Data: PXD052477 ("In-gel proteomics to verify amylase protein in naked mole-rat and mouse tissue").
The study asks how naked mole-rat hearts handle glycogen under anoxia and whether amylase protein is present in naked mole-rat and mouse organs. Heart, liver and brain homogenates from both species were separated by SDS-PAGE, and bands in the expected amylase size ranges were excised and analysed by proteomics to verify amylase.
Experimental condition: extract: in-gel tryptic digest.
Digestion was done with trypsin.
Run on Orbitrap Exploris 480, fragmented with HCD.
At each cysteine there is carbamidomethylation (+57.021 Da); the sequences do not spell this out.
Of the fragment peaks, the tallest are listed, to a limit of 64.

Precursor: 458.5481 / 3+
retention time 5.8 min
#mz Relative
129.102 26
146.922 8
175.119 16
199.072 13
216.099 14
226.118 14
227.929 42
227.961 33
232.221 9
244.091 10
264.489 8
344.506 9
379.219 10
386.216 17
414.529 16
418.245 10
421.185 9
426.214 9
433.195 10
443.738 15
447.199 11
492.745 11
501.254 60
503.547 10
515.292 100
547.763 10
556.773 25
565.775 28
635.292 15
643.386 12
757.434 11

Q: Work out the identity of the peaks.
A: y1 +R 175.119, y3 +KD 418.245, y4 +P 515.292, y5 +K 643.386, y6 +N 757.434, y6(2+) 379.219, y7(2+) +E 443.738, y8(2+) +D 501.254, y9(2+) +E 565.775, b2 +NE 244.091, y8-NH3(2+) 492.745, y9-H2O(2+) 556.773, a2 216.099

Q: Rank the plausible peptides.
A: NEEDENKPKDR - 99%

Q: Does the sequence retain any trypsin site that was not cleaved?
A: The sequence shows 1: after K9.